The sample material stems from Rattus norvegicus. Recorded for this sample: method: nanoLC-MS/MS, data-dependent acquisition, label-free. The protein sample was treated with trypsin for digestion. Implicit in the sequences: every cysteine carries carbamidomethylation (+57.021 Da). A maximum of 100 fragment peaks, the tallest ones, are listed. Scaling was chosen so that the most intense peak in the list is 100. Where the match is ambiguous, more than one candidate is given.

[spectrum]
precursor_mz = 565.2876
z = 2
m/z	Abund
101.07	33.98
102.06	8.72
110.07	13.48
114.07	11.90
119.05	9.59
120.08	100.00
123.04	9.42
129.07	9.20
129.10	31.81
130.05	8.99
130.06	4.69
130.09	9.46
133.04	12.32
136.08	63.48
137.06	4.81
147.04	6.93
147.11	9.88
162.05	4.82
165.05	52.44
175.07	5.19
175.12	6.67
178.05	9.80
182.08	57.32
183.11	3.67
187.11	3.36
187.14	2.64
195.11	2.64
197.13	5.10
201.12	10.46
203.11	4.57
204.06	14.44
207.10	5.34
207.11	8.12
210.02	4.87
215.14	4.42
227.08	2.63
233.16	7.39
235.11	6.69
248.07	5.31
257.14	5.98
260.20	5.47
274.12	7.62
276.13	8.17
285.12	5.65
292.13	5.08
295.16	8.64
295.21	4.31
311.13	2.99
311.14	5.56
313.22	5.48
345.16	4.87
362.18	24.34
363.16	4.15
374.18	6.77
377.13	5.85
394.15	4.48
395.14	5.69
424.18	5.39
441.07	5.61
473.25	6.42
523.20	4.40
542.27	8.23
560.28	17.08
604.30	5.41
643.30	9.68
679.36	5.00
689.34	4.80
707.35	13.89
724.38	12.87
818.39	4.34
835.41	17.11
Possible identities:
  KALCSFQIY (99%)
Chemical formula: C52H80N12O14S | Calculated monoisotopic mass: 1128.5638 Da | Share of listed intensity explained: 48% | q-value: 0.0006 | Neutral mass: 1128.561 Da
Peak annotations:
101.07,immonium Q
120.08,immonium F
133.04,immonium C(cam)
136.08,immonium Y
182.08,y1
183.11,b2-NH3
295.16,y2
295.21,b3-H2O
313.22,b3
345.16,int. ALC
363.16,int. SFQ
377.13,int. CSF-H2O
395.14,int. CSF
473.25,b4
523.20,int. CSFQ
542.27,b5-H2O
560.28,b5
679.36,a6
689.34,b6-H2O
707.35,b6
818.39,b7-NH3
835.41,b7